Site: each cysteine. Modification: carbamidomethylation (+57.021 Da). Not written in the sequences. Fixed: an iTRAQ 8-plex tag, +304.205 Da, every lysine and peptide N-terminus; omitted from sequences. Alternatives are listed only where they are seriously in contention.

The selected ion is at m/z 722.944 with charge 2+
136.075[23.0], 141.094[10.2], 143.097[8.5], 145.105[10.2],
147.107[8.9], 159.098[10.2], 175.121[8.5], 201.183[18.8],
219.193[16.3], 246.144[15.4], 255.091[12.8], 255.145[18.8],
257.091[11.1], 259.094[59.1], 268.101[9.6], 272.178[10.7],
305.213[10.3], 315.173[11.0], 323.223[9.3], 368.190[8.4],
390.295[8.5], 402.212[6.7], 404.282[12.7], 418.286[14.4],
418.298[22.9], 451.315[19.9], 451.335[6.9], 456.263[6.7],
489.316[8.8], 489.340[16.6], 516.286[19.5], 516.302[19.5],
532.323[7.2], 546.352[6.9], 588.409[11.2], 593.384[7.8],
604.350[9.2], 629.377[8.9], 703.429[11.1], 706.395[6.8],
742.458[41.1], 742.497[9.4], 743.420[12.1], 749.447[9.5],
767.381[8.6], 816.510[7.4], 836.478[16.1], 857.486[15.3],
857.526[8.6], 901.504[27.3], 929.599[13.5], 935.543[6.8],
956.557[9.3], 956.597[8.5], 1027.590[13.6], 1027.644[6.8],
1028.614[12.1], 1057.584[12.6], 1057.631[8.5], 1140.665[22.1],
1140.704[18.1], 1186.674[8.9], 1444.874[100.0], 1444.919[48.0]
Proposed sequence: LAVN(+0.98)LIPFPR
Confidence: 99%
PTMs: deamidation on N4 | Calculated monoisotopic mass: 1443.8756 Da | Intensity explained: 35% | Cleavages seen: 7 of 9 | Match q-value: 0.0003 | Order taken from the database: P7-P9
Peak identities: 175.12: y1, 255.15: y2-NH3, 305.21: intact tag, 390.30: a1, 402.21: y3-NH3, 418.30: b1, 489.34: b2, 516.29: y4, 588.41: b3, 629.38: y5, 703.43: b4, 742.46: y6, 816.51: b5, 857.49: y7, 929.60: b6, 956.56: y8, 1027.59: y9, 1444.87: precursor

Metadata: The specimen is from Arachis hypogaea. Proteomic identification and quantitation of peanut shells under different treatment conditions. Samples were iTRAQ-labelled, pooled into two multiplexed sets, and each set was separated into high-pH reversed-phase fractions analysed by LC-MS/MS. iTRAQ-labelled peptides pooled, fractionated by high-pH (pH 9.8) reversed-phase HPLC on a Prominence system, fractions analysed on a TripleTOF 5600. Experimental condition: run type: fraction series; material: shell; extract: high-pH reversed-phase peptide fraction; itraq channels: mixed treatment conditions. The enzyme used for digestion was trypsin. Instrument | TripleTOF 5600.